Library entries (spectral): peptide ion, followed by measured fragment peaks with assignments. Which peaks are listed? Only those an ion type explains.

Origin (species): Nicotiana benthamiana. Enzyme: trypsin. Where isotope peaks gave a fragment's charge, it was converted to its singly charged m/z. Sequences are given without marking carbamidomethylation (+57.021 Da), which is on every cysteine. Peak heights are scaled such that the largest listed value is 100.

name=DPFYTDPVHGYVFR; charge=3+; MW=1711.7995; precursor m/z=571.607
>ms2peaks
	110.071 | 28 = immonium H
	120.081 | 100 = immonium F
	136.076 | 42 = immonium Y
	169.133 | 17 = int(PV-CO)
	175.119 | 30 = y1
	185.092 | 39 = a2
	197.128 | 16 = int(PV)
	213.087 | 25 = b2
	283.144 | 15 = int(FY-CO)
	311.139 | 7 = int(FY)
	360.156 | 17 = b3
	641.341 | 37 = y5
	778.399 | 91 = y6
	974.520 | 95 = y8
	1089.548 | 25 = y9
	1190.595 | 46 = y10
	1353.655 | 65 = y11
	1500.727 | 35 = y12
	1597.783 | 12 = y13
P(correct): 99%

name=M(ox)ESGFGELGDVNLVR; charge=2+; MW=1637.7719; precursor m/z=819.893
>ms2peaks
	120.081 | 12 = immonium F
	175.119 | 15 = y1
	213.087 | 5 = b2-CH4SO
	215.139 | 2 = int(EL-CO)
	243.133 | 2 = int(EL)
	249.090 | 19 = a2
	259.074 | 13 = b2-H2O
	274.187 | 6 = y2
	277.085 | 39 = b2
	300.119 | 4 = b3-CH4SO
	346.107 | 3 = b3-H2O
	357.139 | 4 = b4-CH4SO
	364.117 | 15 = b3
	387.271 | 5 = y3
	403.128 | 6 = b4-H2O
	421.138 | 8 = b4
	501.314 | 12 = y4
	504.209 | 4 = b5-CH4SO
	540.211 | 16 = a5
	550.194 | 2 = b5-H2O
	561.229 | 3 = b6-CH4SO
	568.206 | 6 = b5
	600.382 | 23 = y5
	690.270 | 3 = b7-CH4SO
	715.409 | 9 = y6
	736.260 | 2 = b7-H2O
	754.271 | 5 = b7
	772.430 | 69 = y7
	803.351 | 3 = b8-CH4SO
	867.353 | 2 = b8
	885.514 | 57 = y8
	996.544 | 2 = y9-H2O
	1014.558 | 20 = y9
	1053.570 | 2 = y10-H2O
	1054.559 | 3 = y10-NH3
	1071.578 | 100 = y10
	1218.646 | 29 = y11
	1275.669 | 54 = y12
	1344.688 | 9 = y13-H2O
	1362.700 | 61 = y13
	1491.745 | 5 = y14
P(correct): 99%

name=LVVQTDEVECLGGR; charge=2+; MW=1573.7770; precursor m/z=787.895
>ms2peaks
	101.071 | 7 = immonium Q
	171.149 | 2 = int(VV-CO)
	175.119 | 4 = y1
	185.165 | 44 = a2
	199.144 | 3 = int(VV)
	213.160 | 70 = b2
	228.134 | 28 = int(VQ)
	230.113 | 4 = int(QT)
	232.140 | 3 = y2
	289.162 | 16 = y3
	312.228 | 12 = b3
	327.202 | 2 = int(VVQ)
	329.182 | 4 = int(VQT)
	402.245 | 7 = y4
	440.287 | 3 = b4
	541.334 | 2 = b5
	562.277 | 17 = y5
	691.318 | 32 = y6
	790.385 | 18 = y7
	901.422 | 2 = y8-H2O
	919.429 | 19 = y8
	1034.455 | 43 = y9
	1117.497 | 5 = y10-H2O
	1135.503 | 100 = y10
	1245.552 | 28 = y11-H2O
	1246.538 | 18 = y11-NH3
	1263.562 | 54 = y11
	1344.613 | 19 = y12-H2O
	1362.630 | 50 = y12
P(correct): 99%

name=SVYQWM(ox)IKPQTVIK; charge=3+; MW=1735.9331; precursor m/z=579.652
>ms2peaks
	101.071 | 13 = immonium Q
	129.102 | 45 = y1-H2O
	130.086 | 21 = y1-NH3
	136.076 | 61 = immonium Y
	147.113 | 51 = y1
	159.113 | 100 = a2
	187.107 | 23 = b2
	242.186 | 9 = y2-H2O
	260.197 | 43 = y2
	407.265 | 11 = y7++
	685.430 | 14 = y6
	685.880 | 13 = y11-NH3++
	1073.639 | 9 = y9
	1259.717 | 45 = y10
	1387.774 | 9 = y11
	1486.845 | 23 = y12-CH4SO
	1550.836 | 61 = y12
P(correct): 99%